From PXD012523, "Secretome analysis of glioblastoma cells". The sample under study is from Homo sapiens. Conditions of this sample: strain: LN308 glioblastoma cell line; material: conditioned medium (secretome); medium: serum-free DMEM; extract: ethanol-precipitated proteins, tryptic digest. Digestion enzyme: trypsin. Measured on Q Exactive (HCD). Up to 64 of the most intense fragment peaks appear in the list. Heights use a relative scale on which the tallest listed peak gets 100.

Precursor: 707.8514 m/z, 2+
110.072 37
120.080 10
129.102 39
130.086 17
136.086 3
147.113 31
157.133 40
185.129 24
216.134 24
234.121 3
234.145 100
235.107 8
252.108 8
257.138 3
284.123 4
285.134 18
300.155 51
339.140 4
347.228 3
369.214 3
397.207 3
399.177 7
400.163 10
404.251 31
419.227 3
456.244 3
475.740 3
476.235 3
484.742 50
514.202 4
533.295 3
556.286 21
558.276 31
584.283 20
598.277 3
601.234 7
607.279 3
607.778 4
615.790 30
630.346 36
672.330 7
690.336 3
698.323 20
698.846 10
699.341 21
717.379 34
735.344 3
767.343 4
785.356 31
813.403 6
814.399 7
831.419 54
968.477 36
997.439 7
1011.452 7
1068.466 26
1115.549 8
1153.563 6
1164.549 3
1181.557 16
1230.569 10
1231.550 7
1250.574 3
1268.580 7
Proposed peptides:
1. ALDFHNSPEGISK: confident
Mods: none | Molecular formula: C62H95N17O21 | Monoisotopic mass: 1413.6888 Da | Intensity explained: 94% | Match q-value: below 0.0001 | Protein: Collagen alpha-1(XI) chain (COL11A1, P12107) | Taxon: Homo sapiens | Measured neutral mass: 1413.688 Da | Order not shown by the fragments: none
Marked peaks: {"234.145": "y2", "831.419": "y8", "300.155": "b3", "484.742": "y9 2+", "157.133": "a2", "129.102": "y1-H2O", "110.072": "H immonium", "968.477": "y9", "630.346": "y6", "717.379": "y7", "785.356": "b7", "558.276": "y10 2+", "147.113": "y1", "404.251": "y4", "615.790": "y11 2+", "1068.466": "b10", "216.134": "y2-H2O", "185.129": "b2", "556.286": "a5", "699.341": "precursor-NH3 2+", "698.323": "b6", "584.283": "b5", "285.134": "int. FH", "130.086": "y1-NH3", "1181.557": "b11", "120.080": "F immonium", "400.163": "int. DFH", "698.846": "precursor-H2O 2+", "1230.569": "y11", "1115.549": "y10", "252.108": "int. HN", "1011.452": "b9", "399.177": "int. FHN", "814.399": "y8-NH3", "672.330": "y12 2+", "1268.580": "b12", "1153.563": "a11", "813.403": "y8-H2O", "284.123": "int. PEG", "339.140": "int. HNS", "514.202": "int. DFHN", "767.343": "b7-H2O", "607.778": "y11-NH3 2+ isotope", "1250.574": "b12-H2O", "607.279": "y11-NH3 2+", "476.235": "y9-NH3 2+", "533.295": "y5", "257.138": "int. FH-CO", "347.228": "y3", "475.740": "y9-H2O 2+", "397.207": "int. PEGI"}